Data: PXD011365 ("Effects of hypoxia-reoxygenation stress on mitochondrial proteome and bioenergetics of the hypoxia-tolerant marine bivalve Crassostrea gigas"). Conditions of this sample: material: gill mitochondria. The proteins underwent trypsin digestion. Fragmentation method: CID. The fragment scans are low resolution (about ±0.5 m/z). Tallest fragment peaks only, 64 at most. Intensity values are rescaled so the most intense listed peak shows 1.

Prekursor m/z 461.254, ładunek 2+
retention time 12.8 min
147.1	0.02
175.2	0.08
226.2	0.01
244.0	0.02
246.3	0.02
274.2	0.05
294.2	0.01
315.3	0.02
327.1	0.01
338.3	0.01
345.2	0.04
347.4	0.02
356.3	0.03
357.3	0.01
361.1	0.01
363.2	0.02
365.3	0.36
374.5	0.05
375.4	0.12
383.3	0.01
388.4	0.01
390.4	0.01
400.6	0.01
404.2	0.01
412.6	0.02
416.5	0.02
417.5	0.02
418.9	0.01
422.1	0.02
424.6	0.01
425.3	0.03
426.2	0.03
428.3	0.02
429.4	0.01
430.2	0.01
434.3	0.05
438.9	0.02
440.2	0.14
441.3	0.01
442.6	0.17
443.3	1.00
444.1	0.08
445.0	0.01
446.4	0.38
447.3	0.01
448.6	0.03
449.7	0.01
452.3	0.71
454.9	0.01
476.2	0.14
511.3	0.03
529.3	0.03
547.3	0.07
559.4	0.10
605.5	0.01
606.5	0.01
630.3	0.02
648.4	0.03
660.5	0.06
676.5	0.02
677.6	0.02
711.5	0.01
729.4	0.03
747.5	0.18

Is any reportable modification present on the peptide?
No.

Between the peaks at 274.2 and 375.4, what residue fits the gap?
The step is 101.2; threonine (T) has residue mass 101.0 and matches it.

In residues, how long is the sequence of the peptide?
Peptide length = 9 residues.

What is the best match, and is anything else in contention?
SSSTLATVR
Reliability: high, 99%

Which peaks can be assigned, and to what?
175.2 b2+ or y1+, 274.2 y2+, 345.2 b4-H2O+, 365.3 y7-H2O++, 375.4 y3+, 446.4 y4+, 447.3 y4+ isotope, 452.3 precursor-H2O++, 476.2 b5+, 529.3 b6-H2O+, 547.3 b6+, 559.4 y5+, 648.4 b7+, 660.5 y6+, 747.5 y7+

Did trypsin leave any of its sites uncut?
Count: 0.

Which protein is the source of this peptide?
Protocadherin Fat 4 (CGI_10011029, K1QB61), residues 1585 to 1593; the same sequence is also encoded elsewhere (other genes: 1).

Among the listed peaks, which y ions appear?
y2, y3, y4, y5, y6 and y7.

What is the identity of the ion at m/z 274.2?
Peak m/z 274.2 -> y2+: the last 2 residues (VR), charge 1+.